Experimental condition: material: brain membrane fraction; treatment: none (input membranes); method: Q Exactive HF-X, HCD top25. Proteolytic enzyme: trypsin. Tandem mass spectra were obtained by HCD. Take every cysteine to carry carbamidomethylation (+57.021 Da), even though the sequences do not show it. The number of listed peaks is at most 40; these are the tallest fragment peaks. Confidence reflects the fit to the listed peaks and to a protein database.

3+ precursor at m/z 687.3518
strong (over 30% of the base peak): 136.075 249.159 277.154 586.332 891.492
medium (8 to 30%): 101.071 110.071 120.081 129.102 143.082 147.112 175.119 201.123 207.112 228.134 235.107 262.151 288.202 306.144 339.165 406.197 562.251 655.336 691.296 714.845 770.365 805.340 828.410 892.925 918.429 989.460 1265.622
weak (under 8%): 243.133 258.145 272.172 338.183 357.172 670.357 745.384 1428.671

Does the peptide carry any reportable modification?
No reportable modification.

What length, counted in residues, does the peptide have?
19 residues in total.

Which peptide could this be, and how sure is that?
YAALLKDPAQALNEQGDSR - 0.99

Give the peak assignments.
101.071 [imm. Q]; 136.075 [imm. Y]; 175.119 [y1]; 207.112 [a2]; 235.107 [b2]; 262.151 [y2]; 306.144 [b3]; 339.165 [internal LNE-H2O]; 357.172 [internal LNE]; 562.251 [y5]; 691.296 [y6]; 805.340 [y7]; 918.429 [y8]; 989.460 [y9]
Apparently also in the isolation window: YLEVQYDCVPYKVEQK (3+, m/z 687.67): 147.112 [y1]; 277.154 [b2]; 406.197 [b3]; 891.492 [y7]; 1265.622 [y10]; 1428.671 [y11]